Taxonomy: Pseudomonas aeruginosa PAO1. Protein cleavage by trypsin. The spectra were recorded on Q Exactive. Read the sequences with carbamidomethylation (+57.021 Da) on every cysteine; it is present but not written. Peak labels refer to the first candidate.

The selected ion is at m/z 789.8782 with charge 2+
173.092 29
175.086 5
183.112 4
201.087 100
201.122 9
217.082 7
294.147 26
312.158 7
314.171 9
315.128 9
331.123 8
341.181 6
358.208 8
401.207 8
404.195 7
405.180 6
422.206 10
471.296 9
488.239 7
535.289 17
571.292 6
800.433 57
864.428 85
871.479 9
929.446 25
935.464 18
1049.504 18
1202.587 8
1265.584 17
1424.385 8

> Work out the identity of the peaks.
| m/z | ion |
|---|---|
| 294.15 | y2 +M[+15.9949]K |
| 422.21 | y3 +Q |
| 535.29 | y4 +L |
| 864.43 | y7 +PTM |
| 935.46 | y8 +A |
| 1049.50 | y9 +N |
| 1265.58 | y11 +SE |
| 201.09 | b2 +AE |
| 314.17 | b3 +L |
| 401.21 | b4 +S |
| 358.21 | y3-CH4SO |
| 404.20 | y3-H2O |
| 405.18 | y3-NH3 |
| 800.43 | y7-CH4SO |
| 173.09 | a2 |
| 183.11 | internal LS-H2O |
| 201.12 | internal LS |
| 217.08 | internal SE |
| 315.13 | internal ENA |
| 331.12 | internal SEN |
| 571.29 | internal PTMLQ |

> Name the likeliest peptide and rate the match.
AELSENAPTMLQM[+15.9949]K, almost certain

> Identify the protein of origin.
Polyribonucleotide nucleotidyltransferase (pnp, Q9HV59), residues 547 to 560.

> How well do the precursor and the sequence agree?
By calculation the m/z is 789.8787, which means an error of -0.7 ppm.

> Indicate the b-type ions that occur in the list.
b2, b3 and b4.

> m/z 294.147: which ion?
The signal at m/z 294.147 is annotated y2: the last 2 residues (MK), charge 1+.